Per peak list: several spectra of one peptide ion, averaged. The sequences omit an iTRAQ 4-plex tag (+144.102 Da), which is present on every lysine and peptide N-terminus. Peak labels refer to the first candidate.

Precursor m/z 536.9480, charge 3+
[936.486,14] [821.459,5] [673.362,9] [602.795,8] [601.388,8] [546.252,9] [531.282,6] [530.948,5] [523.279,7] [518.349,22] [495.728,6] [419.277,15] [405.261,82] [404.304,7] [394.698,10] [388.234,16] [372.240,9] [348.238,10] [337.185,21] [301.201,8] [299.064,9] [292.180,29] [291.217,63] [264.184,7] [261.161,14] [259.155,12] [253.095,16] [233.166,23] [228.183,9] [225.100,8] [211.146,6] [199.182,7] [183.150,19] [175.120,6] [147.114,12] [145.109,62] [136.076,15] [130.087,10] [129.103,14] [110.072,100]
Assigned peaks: y1 = 291.217, y4 = 673.362, y4++ = 337.185, y5++ = 394.698, y7++ = 495.728, y8++ = 546.252, b1 = 292.180, b2 = 405.261, b3 = 518.349, b6 = 821.459, b7 = 936.486, b9++ = 602.795, y2-NH3 = 388.234, b4-H2O = 601.388, a1 = 264.184, p-H2O+++ = 530.948, int DH-CO = 225.100, int DH = 253.095, H immonium = 110.072, tag ion = 145.109, p-H2O+++ isotope = 531.282
Possible sequences:
  FILTSDDHMNK (0.99)
Elemental formula: C65[13C]6H113N17[15N]2O21S; Calculated monoisotopic mass: 1607.8221 Da; Share of listed intensity explained: 71%; Order not fixed by the main ion series: S5-D6, H8-M9

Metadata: Organism: Plasmodium falciparum. Note that fragmentation was by HCD.